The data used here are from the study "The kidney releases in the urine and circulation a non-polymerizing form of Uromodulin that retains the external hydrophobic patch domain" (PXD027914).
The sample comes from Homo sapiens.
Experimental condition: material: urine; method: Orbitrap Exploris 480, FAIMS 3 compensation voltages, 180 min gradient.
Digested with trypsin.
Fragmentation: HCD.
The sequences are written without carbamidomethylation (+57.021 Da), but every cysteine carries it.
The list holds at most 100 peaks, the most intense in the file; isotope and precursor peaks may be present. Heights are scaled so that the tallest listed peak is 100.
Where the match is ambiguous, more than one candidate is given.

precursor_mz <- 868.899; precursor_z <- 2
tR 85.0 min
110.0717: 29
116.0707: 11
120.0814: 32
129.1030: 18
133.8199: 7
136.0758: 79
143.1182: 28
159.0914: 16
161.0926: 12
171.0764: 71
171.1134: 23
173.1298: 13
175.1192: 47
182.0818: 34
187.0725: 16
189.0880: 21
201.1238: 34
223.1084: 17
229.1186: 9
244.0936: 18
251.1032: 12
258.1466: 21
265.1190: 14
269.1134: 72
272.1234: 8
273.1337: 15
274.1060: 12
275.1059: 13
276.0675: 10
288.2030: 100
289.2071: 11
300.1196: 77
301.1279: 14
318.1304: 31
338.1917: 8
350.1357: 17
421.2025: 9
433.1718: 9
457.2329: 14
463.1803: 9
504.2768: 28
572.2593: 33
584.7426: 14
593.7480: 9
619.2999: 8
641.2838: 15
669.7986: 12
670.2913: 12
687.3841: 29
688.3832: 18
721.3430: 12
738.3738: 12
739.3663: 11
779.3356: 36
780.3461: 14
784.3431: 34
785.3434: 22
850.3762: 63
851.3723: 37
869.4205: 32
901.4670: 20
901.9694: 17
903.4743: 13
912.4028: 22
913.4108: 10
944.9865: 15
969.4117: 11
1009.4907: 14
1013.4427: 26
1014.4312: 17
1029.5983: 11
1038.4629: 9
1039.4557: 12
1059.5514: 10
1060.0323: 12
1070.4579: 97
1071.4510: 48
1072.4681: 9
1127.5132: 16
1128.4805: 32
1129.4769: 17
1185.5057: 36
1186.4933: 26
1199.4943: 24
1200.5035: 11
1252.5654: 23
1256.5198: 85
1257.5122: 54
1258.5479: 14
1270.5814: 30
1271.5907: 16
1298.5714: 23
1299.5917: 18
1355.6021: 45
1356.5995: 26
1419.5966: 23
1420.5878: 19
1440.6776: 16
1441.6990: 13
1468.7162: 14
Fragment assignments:
| m/z | ion |
|---|---|
| 182.0818 | y1 +Y |
| 269.1134 | y2 +S |
| 301.1279 | b2 +NW |
| 457.2329 | b3 +R |
| 572.2593 | b4 +D |
| 784.3431 | b6 +PD |
| 912.4028 | b7 +Q |
| 1013.4427 | b8 +T |
| 1128.4805 | b9 +D |
| 1185.5057 | b10 +G |
| 1298.5714 | b11 +L |
| 1355.6021 | b12 +G |
| 251.1032 | y2-18 |
| 421.2025 | y4-18 |
| 584.7426 | b10-17(2+) |
| 641.2838 | b11-17(2+) |
| 669.7986 | b12-17(2+) |
| 273.1337 | a2 |
| 1270.5814 | a11 |
| 258.1466 | int(GLS) |
| 274.1060 | int(TDG) |
| 136.0758 | immonium Y |
| 159.0914 | immonium W |
| 785.3434 | b6 isotope |
| 913.4108 | b7 isotope |
| 1129.4769 | b9 isotope |
| 1271.5907 | a11 isotope |
| 1356.5995 | b12 isotope |
Proposed peptides:
- NWRDPDQTDGLGLSY | very high, 99%
Elemental formula: C75H109N21O27 | Theoretical neutral mass: 1735.7802 Da | Intensity explained: 29% | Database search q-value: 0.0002 | Protein: Gelsolin (GSN, P06396) | Species: Homo sapiens | Neutral mass: 1735.783 Da | Specificity: one end was not made by the enzyme | Residues the ladder does not order: N1-W2, P5-D6